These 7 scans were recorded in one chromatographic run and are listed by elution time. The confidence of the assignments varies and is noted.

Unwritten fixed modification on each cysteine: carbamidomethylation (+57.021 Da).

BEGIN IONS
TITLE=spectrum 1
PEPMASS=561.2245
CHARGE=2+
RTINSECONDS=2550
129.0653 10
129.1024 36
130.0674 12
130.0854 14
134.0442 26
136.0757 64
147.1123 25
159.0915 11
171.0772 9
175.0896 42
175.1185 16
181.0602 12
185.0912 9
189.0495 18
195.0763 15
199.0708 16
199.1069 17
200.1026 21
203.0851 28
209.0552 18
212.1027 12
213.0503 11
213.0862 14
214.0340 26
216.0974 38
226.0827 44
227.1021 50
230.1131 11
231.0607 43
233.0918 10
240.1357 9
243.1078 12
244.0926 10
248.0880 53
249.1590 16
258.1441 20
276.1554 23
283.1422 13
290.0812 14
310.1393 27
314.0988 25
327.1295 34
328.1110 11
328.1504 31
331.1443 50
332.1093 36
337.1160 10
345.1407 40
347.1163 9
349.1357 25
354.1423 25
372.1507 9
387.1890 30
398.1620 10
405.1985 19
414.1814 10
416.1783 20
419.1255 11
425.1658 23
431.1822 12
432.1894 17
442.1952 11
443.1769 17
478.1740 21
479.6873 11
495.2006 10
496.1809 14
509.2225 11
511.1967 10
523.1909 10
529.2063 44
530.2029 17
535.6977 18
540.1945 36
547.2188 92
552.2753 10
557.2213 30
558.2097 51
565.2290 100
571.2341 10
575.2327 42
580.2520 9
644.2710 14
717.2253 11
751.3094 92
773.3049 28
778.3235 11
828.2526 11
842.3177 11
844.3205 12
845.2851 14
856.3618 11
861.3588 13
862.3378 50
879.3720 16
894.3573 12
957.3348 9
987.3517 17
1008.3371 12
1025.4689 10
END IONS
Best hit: MAQTDPETND (high)
Precursor error: +0.2 ppm
Precursor neutral mass: 1120.434 Da
Peptide ends: one end was not made by the enzyme
Ions assigned: 134.04 y1, 248.09 y2, 349.14 y3, 478.17 y4, 575.23 y5, 203.09 b2, 331.14 b3, 432.19 b4, 547.22 b5, 644.27 b6, 231.06 y2-NH3, 332.11 y3-NH3, 557.22 y5-H2O, 558.21 y5-NH3, 414.18 b4-H2O, 529.21 b5-H2O, 175.09 a2, 310.14 PET-H2O internal, 327.13 QTD-H2O internal, 328.15 PET internal, 345.14 QTD internal, 416.18 AQTD internal, 442.20 QTDP internal, 443.18 TDPE internal

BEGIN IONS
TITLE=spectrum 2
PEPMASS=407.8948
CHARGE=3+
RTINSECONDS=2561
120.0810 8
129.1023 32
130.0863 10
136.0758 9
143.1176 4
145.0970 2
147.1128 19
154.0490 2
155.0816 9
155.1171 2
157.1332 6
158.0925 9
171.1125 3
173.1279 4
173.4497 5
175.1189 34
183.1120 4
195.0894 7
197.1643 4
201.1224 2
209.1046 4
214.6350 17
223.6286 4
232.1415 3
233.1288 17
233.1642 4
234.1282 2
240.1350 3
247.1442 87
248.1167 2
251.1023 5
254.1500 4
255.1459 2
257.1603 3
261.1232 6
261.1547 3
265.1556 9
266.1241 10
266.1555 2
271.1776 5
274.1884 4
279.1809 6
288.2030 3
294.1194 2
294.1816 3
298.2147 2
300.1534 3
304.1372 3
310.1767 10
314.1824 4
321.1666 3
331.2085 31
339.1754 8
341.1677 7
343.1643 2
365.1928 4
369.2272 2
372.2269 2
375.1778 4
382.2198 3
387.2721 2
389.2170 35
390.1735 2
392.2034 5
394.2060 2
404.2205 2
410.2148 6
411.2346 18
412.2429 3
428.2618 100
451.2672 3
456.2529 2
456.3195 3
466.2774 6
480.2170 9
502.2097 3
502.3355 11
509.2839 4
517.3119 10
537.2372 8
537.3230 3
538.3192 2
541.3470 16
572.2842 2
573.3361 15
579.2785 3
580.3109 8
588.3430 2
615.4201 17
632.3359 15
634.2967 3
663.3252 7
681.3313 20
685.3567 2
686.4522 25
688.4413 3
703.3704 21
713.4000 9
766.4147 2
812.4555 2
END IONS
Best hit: KGH(+15.99)AVGDIPGVR (medium)
Precursor neutral mass: 1220.663 Da
Ions assigned: 175.12 y1, 274.19 y2, 331.21 y3, 428.26 y4, 214.64 y4^2+, 541.35 y5, 271.18 y5^2+, 713.40 y7, 812.46 y8, 339.18 b3, 410.21 b4, 509.28 b5, 255.15 b5^2+, 681.33 b7, 341.17 b7^2+, 158.09 y1-NH3, 257.16 y2-NH3, 314.18 y3-NH3, 411.23 y4-NH3, 321.17 b3-H2O, 392.20 b4-H2O, 663.33 b7-H2O, 382.22 a4, 254.15 PGV internal, 343.16 AVGD internal

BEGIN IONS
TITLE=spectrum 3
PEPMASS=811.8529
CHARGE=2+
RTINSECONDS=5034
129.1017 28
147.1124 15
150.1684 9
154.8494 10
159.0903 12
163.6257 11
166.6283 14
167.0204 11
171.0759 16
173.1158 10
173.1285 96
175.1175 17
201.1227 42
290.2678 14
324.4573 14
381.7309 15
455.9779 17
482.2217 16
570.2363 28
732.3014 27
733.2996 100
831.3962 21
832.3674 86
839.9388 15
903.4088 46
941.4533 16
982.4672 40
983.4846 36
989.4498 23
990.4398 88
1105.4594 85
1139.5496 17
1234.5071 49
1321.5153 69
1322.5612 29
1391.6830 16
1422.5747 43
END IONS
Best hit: unknown
Precursor neutral mass: 1621.691 Da

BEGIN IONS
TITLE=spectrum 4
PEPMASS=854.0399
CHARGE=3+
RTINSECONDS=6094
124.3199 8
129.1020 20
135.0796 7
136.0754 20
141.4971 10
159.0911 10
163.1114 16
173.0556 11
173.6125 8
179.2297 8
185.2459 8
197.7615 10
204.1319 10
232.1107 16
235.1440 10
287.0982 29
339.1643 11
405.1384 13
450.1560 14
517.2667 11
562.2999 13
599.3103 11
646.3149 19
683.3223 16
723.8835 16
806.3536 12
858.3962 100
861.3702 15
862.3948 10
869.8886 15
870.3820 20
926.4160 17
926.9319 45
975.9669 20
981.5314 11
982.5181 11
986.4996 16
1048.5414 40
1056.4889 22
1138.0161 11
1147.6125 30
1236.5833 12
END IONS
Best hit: N(+0.98)GNYCVLQMDQSYKPDENEVR (fairly high); or NGNYCVLQMDQ(+0.98)SYKPDENEVR (very low)
The site of the modification is ambiguous.
Precursor error: -1.1 ppm
Precursor neutral mass: 2559.098 Da
Ions assigned for the first candidate: 517.27 y4, 646.31 y5, 858.40 y7, 986.50 y8, 1236.58 y10, 869.89 y14^2+, 975.97 y16^2+, 173.06 b2, 287.10 b3, 450.16 b4, 861.37 y14-NH3^2+, 136.08 imm Y

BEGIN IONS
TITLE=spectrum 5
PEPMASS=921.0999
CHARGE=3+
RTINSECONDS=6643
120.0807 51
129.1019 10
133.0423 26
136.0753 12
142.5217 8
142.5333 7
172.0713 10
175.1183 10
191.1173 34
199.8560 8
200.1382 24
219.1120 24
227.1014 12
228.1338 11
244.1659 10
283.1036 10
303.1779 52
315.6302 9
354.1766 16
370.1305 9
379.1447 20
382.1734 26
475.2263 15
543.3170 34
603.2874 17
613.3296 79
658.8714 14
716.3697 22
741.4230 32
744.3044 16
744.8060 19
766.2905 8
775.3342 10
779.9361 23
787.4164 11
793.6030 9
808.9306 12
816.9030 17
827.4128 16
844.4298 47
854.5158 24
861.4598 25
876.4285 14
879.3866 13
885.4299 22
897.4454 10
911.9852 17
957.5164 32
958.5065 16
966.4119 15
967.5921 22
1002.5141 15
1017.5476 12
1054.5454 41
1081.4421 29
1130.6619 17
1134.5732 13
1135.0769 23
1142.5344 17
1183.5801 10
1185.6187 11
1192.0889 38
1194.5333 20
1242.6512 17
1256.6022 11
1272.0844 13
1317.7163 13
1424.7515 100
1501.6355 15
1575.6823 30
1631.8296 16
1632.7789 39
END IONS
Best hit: none found
Precursor neutral mass: 2760.278 Da

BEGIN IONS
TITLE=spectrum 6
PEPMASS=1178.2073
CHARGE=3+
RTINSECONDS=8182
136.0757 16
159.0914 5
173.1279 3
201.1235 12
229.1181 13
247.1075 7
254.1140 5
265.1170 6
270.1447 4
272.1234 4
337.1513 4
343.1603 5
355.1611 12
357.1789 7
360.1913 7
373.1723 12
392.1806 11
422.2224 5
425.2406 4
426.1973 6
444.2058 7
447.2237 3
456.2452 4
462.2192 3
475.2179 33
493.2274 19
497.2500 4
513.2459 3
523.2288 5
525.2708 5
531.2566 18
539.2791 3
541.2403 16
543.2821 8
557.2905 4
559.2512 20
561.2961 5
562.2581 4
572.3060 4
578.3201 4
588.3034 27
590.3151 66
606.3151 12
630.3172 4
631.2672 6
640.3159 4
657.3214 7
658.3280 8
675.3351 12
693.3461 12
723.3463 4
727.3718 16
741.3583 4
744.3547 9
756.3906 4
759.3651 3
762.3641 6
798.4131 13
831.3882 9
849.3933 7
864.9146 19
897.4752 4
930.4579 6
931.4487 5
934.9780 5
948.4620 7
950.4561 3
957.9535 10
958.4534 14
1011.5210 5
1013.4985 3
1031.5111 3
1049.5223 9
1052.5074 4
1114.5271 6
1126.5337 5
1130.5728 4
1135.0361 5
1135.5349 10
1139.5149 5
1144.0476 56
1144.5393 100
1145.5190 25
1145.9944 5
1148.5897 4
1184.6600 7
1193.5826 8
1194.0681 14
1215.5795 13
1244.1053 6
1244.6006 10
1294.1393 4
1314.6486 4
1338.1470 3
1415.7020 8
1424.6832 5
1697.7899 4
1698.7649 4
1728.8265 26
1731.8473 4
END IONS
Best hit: no peptide assigned
Precursor neutral mass: 3531.600 Da

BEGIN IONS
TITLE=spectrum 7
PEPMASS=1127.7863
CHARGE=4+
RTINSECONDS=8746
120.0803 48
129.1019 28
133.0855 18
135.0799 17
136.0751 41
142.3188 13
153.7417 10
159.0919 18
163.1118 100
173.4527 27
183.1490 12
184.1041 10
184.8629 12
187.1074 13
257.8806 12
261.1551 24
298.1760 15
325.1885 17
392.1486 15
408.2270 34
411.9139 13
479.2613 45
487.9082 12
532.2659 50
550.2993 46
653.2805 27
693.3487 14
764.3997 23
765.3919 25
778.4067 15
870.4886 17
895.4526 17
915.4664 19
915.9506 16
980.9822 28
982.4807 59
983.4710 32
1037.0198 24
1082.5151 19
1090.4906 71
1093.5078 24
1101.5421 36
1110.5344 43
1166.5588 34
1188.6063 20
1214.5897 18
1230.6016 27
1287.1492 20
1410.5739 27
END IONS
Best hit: KLQIQCVVEDDKVGTDMLEEQ(+0.98)ITAFEDYVQSMDVAAFNK (very low); or KLQIQCVVEDDKVGTDMLEEQITAFEDYVQSMDVAAFNK isolated at M+1 (very low); or KLQ(+0.98)IQCVVEDDKVGTDMLEEQITAFEDYVQSMDVAAFNK (very low); or KLQIQ(+0.98)CVVEDDKVGTDMLEEQITAFEDYVQSMDVAAFNK (very low)
Precursor neutral mass: 4507.116 Da
Ions assigned for the first candidate: 261.16 y2, 408.23 y3, 479.26 y4, 550.30 y5, 325.19 y6^2+, 764.40 y7, 982.48 y9, 1110.53 y10, 870.49 b7, 778.41 b13^2+, 1037.02 b18^2+, 1101.54 b19^2+, 1230.60 b21^2+, 1287.15 b22^2+, 129.10 y1-H2O, 1093.51 y10-NH3, 392.15 FED internal, 120.08 imm F, 136.08 imm Y

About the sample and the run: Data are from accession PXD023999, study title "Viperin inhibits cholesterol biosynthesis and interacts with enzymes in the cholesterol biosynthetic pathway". Sample from Homo sapiens. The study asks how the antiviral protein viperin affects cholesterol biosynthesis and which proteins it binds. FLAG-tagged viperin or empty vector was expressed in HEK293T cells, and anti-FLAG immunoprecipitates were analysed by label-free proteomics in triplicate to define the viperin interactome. Sample conditions: strain: HEK293T; material: cells; genotype: 3x-FLAG empty vector; treatment: anti-FLAG pull-down; extract: anti-FLAG immunoprecipitation. The protease used was trypsin. Mass spectrometer: Orbitrap Fusion. Fragmentation method: HCD.